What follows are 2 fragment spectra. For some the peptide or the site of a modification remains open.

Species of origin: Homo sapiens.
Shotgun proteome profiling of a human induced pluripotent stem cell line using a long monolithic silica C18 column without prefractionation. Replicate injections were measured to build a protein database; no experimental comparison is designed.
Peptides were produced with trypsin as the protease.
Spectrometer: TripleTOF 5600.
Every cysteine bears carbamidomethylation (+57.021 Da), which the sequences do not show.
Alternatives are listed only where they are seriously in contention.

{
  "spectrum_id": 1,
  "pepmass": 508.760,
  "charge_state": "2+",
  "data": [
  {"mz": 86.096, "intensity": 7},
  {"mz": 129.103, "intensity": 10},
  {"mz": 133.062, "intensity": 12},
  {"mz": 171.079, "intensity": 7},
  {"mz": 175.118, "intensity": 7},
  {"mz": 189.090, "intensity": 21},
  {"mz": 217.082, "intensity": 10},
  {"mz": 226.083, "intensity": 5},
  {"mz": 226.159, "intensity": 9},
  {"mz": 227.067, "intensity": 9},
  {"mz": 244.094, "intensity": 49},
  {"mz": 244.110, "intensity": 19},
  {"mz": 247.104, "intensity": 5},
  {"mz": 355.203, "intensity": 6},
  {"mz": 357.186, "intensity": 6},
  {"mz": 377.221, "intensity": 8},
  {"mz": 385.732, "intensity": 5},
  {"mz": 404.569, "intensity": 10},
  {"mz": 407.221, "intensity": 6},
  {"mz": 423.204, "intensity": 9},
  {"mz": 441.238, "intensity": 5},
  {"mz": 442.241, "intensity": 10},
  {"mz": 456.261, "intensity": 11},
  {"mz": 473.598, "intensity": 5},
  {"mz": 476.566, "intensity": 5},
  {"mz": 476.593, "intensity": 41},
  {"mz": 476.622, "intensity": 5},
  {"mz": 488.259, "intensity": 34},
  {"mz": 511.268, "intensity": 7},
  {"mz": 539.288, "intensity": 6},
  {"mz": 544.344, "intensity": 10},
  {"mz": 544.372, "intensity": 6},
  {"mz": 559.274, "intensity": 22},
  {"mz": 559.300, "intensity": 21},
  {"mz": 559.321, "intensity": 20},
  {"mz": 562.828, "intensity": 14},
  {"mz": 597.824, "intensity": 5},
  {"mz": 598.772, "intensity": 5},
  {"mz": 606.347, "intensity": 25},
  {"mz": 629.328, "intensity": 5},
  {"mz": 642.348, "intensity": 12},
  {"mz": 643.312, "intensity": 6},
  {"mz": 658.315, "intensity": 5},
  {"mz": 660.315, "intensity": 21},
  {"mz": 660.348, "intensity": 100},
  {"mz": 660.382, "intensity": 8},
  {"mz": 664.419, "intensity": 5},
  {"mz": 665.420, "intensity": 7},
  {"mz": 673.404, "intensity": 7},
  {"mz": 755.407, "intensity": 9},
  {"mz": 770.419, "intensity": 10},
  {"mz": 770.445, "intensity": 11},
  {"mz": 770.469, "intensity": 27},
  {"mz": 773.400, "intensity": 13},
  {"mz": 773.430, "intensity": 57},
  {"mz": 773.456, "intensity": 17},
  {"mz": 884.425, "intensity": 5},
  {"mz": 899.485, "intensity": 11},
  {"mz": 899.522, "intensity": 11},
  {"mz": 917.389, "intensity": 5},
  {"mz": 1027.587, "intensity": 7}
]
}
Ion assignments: 175.118: y(1) | 488.259: y(5) | 559.300: y(6) | 660.348: y(7) | 773.430: y(8) | 244.094: b(2) | 643.312: y(7)-NH3 | 442.241: y(9)-H2O++ | 226.083: b(2)-H2O | 227.067: b(2)-NH3 | 86.096: L/I immonium
Candidate sequences:
* DQITAGNAAR 0.95
Mods: none; Share of listed intensity explained: 36%; Cleavages seen: 5 of 9; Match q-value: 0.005

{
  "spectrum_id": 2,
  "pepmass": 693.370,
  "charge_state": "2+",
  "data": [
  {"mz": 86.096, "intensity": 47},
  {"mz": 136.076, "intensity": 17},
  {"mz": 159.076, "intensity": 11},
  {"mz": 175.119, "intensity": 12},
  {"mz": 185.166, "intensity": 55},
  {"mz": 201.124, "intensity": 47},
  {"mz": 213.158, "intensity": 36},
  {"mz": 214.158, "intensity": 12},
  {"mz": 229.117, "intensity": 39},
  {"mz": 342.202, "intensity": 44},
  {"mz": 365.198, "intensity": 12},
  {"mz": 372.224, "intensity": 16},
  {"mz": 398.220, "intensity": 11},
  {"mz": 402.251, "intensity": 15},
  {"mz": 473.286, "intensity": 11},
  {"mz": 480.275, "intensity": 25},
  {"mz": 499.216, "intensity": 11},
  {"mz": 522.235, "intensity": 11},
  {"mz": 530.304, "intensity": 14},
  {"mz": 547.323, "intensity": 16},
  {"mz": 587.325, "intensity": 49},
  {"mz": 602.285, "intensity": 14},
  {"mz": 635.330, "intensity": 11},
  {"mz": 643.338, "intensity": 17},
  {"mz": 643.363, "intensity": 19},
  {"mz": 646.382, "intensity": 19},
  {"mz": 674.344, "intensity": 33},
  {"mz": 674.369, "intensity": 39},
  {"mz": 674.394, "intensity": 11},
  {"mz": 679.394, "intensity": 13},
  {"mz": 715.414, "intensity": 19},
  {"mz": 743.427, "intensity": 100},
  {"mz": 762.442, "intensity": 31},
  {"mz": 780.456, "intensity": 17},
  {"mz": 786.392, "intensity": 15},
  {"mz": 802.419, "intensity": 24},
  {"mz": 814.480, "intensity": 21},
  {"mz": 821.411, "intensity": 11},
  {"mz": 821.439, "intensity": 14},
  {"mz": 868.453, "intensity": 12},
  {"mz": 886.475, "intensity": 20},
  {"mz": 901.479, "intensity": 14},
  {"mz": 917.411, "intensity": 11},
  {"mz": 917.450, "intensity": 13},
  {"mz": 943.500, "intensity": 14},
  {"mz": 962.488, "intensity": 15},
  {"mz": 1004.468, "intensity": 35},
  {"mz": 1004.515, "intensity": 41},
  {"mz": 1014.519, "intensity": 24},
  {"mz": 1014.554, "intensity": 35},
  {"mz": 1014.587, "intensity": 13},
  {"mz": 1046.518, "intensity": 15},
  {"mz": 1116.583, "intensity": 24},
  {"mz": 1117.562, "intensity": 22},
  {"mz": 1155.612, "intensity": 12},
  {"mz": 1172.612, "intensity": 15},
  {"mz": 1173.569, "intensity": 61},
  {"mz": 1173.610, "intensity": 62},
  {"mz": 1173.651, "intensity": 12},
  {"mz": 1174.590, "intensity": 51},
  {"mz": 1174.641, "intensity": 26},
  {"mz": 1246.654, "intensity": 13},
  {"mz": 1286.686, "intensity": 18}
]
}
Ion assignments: 175.119: y(1) | 402.251: y(3) | 473.286: y(4) | 715.414: y(6) | 229.117: b(2) | 201.124: a(2) | 86.096: L/I immonium
Candidate sequences:
* LDKANEEIAQVR 0.60
* anything else 0.40